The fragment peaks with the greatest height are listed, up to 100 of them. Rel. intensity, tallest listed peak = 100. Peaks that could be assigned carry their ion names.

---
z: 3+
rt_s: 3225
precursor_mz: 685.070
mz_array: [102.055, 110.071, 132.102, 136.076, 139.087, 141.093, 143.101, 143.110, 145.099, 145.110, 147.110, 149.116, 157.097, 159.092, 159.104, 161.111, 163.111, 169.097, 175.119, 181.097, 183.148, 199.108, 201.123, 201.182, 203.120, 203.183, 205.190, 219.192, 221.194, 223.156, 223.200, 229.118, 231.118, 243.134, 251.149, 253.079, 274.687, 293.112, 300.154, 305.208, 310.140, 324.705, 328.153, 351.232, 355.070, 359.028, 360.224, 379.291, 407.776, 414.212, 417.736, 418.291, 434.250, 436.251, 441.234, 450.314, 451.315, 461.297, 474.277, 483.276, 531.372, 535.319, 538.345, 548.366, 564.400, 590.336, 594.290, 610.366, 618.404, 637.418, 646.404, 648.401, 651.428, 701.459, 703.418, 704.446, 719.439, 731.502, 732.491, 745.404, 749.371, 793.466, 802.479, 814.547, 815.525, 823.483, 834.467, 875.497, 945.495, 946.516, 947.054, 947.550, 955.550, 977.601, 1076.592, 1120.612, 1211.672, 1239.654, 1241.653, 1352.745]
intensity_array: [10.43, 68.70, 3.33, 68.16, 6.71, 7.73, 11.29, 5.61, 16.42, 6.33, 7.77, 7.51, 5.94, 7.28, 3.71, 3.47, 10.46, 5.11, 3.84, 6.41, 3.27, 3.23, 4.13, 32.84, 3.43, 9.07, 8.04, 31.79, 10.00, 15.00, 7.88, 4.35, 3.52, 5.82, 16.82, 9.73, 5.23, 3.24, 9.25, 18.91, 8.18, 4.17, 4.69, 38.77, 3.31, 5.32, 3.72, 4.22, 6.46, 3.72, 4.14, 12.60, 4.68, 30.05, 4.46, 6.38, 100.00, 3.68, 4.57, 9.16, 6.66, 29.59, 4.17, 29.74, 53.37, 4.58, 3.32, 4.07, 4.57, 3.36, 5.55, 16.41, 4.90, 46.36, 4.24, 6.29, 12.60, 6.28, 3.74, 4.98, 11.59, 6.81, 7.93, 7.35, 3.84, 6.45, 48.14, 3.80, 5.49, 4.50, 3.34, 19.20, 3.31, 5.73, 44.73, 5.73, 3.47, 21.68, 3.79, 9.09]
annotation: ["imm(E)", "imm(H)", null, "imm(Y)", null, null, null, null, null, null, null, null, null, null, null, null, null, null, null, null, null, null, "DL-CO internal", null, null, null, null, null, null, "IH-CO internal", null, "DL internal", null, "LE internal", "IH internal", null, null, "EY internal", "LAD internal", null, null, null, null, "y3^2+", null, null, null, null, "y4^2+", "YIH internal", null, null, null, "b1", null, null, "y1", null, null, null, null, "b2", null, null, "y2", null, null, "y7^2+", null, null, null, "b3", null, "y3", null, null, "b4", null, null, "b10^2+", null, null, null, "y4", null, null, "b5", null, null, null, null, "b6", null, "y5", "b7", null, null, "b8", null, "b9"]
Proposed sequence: (itraq8)-MVLADLEYIHIK(itraq8)
Chance of being right: 0.99
Elemental formula: C81[13C]14H157N21[15N]2O24S
Theoretical neutral mass: 2052.1903 Da
Explained intensity: 58%
Bonds covered: 11 of 11
Source protein: Putative basement membrane-specific heparan sulfate proteoglycan core protein isoform X11 (C7M84_005268, A0A3R7SUV3)
Position in protein: 156-167
Taxon: Penaeus vannamei
Peptide ends: one end was not made by the enzyme
Residues the ladder does not order: none

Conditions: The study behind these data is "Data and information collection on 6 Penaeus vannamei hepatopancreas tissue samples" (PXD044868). Source species: Penaeus vannamei. Conditions of this sample: material: hepatopancreas; treatment: white spot syndrome virus infection; time: 12 h post infection. The protein sample was treated with trypsin for digestion. MS used: Q Exactive HF.